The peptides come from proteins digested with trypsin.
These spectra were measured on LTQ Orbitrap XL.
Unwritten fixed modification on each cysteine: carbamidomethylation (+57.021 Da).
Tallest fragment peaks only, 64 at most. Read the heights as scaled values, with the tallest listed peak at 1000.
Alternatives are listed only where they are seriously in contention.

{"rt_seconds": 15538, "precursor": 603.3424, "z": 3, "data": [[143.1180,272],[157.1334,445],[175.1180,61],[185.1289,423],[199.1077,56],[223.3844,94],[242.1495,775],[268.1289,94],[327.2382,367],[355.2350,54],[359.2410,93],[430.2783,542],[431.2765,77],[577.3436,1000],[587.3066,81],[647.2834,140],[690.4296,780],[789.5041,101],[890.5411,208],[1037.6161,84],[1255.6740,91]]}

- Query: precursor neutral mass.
  The expression (m/z − 1.00728) × 3 evaluates to 1807.005 Da.

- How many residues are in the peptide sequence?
  It contains 17 residues.

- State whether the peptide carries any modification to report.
  No.

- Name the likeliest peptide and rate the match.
  #1 AIGIPTSMFTVIFALAR (0.99)

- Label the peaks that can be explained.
  y1 175.1180
y3 359.2410
y4 430.2783
y5 577.3436
y6 690.4296
y7 789.5041
y8 890.5411
y9 1037.6161
y11 1255.6740
b2 185.1289
b3 242.1495
b4 355.2350
a2 157.1334
a4 327.2382
PT internal 199.1077

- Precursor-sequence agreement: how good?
  Using the theoretical m/z of 603.3428, one obtains an error of -0.7 ppm.

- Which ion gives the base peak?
  At m/z 577.3436 the ion is y5, which denotes the last 5 residues (FALAR), charge 1+.

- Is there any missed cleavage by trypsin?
  No missed sites.